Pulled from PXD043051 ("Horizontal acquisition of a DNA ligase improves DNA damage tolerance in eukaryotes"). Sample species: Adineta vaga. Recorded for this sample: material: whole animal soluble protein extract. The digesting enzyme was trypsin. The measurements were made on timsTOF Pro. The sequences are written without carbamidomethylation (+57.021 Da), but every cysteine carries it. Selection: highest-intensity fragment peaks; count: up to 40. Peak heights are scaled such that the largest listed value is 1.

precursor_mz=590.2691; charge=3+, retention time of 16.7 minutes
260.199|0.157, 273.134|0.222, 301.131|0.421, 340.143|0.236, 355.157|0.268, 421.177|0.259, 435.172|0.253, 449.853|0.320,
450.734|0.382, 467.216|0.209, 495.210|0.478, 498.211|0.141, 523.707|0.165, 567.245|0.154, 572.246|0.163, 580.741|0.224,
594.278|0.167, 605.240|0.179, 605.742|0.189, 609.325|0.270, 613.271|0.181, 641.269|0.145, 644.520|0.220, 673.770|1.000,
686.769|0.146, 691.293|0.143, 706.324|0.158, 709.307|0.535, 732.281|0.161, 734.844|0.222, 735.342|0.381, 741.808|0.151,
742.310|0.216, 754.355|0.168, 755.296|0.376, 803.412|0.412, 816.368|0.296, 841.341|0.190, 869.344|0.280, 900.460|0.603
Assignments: 260.199: y2 | 273.134: a2 | 301.131: b2 | 340.143: b3-H2O | 355.157: b6++ | 435.172: b7++ | 450.734: y8++ | 467.216: a4 | 495.210: b4 | 580.741: b10++ | 594.278: b5 | 609.325: y5 | 641.269: int. PGHADY | 673.770: b12++ | 691.293: b6-H2O | 706.324: y12++ | 709.307: b6 | 734.844: y13++ | 735.342: y13++ 13C | 755.296: b13++ | 803.412: y7 | 816.368: y14++ | 841.341: a7 | 869.344: b7 | 900.460: y8
Candidate peptides:
1. HYGHVDCPGHADYIK 99%
Calculated mass: 1767.7787 Da; Precursor error: +3.8 ppm; Observed mass: 1767.785 Da